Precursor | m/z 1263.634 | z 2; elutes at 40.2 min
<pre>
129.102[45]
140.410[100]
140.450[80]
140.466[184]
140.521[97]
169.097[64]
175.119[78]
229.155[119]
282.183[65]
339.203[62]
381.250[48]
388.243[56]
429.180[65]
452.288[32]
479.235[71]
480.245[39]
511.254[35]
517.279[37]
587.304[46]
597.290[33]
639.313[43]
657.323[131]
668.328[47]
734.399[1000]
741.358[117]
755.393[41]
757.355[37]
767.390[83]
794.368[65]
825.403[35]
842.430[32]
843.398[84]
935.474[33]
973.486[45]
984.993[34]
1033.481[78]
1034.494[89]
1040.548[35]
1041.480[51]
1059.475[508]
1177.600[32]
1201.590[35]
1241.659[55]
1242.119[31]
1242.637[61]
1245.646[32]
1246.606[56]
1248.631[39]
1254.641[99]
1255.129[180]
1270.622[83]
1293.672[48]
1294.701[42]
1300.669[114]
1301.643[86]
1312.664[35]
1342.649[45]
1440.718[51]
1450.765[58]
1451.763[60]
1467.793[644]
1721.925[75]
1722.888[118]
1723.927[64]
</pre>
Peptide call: SSGSPLQWTDPELAGLIQEEGRR
Probability correct: 90%
Chemical formula: C108H172N32O38
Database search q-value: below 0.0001
Protein match: Serine hydroxymethyltransferase (glyA, B2UM06)
Position in protein: 148-170
Stretches of unproven order: S1-Q7, T9-D10, P11-E19, G21-R22
Matched peaks: 175.12 (y1) | 339.20 (internal-PLQ) | 388.24 (y3) | 511.25 (b6-H2O) | 517.28 (y4) | 639.31 (b7-H2O) | 657.32 (b7) | 734.40 (y13(2+)) | 741.36 (internal-PLQWTD) | 757.36 (y6-NH3) | 842.43 (y15(2+)) | 843.40 (b8) | 935.47 (y16(2+)) | 1040.55 (y9-NH3) | 1059.48 (b10) | 1255.13 (p-NH3(2+)) | 1450.77 (y13-NH3) | 1451.76 (y13-NH3 isotope) | 1467.79 (y13)

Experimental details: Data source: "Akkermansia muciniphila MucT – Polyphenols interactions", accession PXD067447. The sample originates from Akkermansia muciniphila ATCC BAA-835. The sample: strain: MucT (ATCC BAA-835); material: cells; medium: basal medium; treatment: vehicle control; time: 21 h. The enzyme used for digestion was trypsin. Measured on Orbitrap Exploris 480 (HCD).